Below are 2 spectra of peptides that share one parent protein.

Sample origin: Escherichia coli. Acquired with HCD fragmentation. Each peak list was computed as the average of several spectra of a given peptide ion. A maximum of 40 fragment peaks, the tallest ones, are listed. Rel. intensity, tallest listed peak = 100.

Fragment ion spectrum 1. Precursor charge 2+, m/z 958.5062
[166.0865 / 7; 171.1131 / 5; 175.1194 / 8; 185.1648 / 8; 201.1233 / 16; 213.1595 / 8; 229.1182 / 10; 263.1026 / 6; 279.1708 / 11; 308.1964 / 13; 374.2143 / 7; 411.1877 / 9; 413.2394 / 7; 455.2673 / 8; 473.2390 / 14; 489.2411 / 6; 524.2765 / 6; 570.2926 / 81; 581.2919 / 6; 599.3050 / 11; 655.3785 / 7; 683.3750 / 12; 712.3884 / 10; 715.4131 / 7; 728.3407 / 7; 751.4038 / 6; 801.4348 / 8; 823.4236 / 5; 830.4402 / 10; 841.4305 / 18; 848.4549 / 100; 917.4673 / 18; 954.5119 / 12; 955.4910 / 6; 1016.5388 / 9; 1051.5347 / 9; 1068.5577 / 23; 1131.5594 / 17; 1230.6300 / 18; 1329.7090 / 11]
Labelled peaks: y1 +F at 166.0865; y2 +L at 279.1708; y6 at 751.4038; y7 +P at 848.4549; b2 +LG at 171.1131; b4 +IE at 413.2394; b6 +EG at 599.3050; b7 +I at 712.3884; b8 +E at 841.4305; b9 +L at 954.5119; b10 +N at 1068.5577; y7-H2O at 830.4402; b5-H2O at 524.2765; b6-H2O at 581.2919; b8-H2O at 823.4236; b10-NH3 at 1051.5347; internal DL-CO at 201.1233; internal DL at 229.1182; internal FD at 263.1026; internal PPL at 308.1964; internal PPLF at 455.2673; internal PLFD at 473.2390; internal PPLFD at 570.2926; internal PPLFDL at 683.3750
Interpretation: LGIEEGIELNPPLFDLF, probability 99%

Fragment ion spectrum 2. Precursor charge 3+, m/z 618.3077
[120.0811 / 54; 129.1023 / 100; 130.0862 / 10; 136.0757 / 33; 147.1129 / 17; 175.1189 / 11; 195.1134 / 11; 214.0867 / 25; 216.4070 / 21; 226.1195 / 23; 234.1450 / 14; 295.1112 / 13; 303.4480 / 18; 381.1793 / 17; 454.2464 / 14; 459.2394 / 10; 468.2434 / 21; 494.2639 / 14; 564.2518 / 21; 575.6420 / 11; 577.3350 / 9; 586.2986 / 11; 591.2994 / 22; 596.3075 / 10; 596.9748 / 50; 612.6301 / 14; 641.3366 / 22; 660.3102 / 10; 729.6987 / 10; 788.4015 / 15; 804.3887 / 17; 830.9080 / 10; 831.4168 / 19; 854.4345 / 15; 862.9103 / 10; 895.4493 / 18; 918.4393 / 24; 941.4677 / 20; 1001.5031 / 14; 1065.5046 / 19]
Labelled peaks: y1 +K at 147.1129; y2 +S at 234.1450; y3 +M[+15.9949] at 381.1793; y4 +I at 494.2639; y5 +F at 641.3366; y6 +Y at 804.3887; y7 +N at 918.4393; y8 +F at 1065.5046; y14^2 at 862.9103; b6 at 660.3102; b7 +K at 788.4015; b8^2 +F at 468.2434; y1-H2O at 129.1023; y1-NH3 at 130.0862; y5-CH4SO at 577.3350; y7-CH4SO at 854.4345; y8-CH4SO at 1001.5031; y14-CH4SO^2 at 830.9080; b6-CH4SO at 596.3075; b8-H2O^2 at 459.2394; precursor-CH4SO^3 at 596.9748; precursor-NH3^3 at 612.6301; imm(F) at 120.0811; imm(Y) at 136.0757; y14-CH4SO^2 isotope at 831.4168
Interpretation: KGM[+15.9949]VNNKFNYFIM[+15.9949]SK, probability 99%

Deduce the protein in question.
Phosphoribosylaminoimidazole-succinocarboxamide synthase (purC, P0A7D7).

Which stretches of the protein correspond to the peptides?
KGMVNNKFNYFIMSK (46-60), LGIEEGIELNPPLFDLF (105-121).

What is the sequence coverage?
Together they cover 32 out of 237 residues (14%).